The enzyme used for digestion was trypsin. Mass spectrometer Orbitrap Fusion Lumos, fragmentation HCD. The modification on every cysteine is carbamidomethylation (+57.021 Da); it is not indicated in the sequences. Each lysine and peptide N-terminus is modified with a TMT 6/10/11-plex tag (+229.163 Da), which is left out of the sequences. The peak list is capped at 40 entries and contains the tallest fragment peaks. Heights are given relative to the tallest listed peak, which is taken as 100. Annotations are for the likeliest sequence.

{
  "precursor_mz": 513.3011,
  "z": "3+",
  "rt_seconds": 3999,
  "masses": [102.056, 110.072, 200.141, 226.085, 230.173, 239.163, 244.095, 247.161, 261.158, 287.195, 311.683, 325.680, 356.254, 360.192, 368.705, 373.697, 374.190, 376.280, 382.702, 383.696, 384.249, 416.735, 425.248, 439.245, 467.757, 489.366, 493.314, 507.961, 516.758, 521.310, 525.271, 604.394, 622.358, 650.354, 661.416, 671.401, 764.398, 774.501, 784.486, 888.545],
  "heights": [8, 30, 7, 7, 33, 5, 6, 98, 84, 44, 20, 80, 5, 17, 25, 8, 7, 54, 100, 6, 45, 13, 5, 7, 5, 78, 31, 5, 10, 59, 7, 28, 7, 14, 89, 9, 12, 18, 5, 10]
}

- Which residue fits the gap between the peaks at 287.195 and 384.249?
  Subtraction gives 97.054, which matches the residue mass of proline (P) (97.053).

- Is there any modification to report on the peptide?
  Modifications to report: none.

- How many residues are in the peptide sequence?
  10 residues in total.

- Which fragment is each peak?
  imm. E 102.06, imm. H 110.07, int(EN-H2O) 226.09, tag ion 230.17, int(EN) 244.10, b3++ 261.16, b1 287.20, b4++ 325.68, a2 356.25, b5-H2O++ 373.70, b5-NH3++ 374.19, y1 376.28, b5++ 382.70, b2 384.25, b6++ 439.25, b7++ 467.76, y2 489.37, a3 493.31, b8-NH3++ 516.76, b3 521.31, b8++ 525.27, y3 604.39, a4 622.36, b4 650.35, y4 661.42, b5 764.40, y5 774.50, y6 888.55

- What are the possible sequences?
  1. GPHENLGDLK	secure, 99%

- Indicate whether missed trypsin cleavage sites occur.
  No, none.

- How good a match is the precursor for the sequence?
  Since the calculated m/z is 513.2961, the error works out to +9.7 ppm.

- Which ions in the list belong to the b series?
  b1, b2, b3, b4, b5, b6, b7 and b8.

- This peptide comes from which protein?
  NADH:flavin oxidoreductase/NADH oxidase (Dhaf_1659, B8FPP1), residues 536 to 545.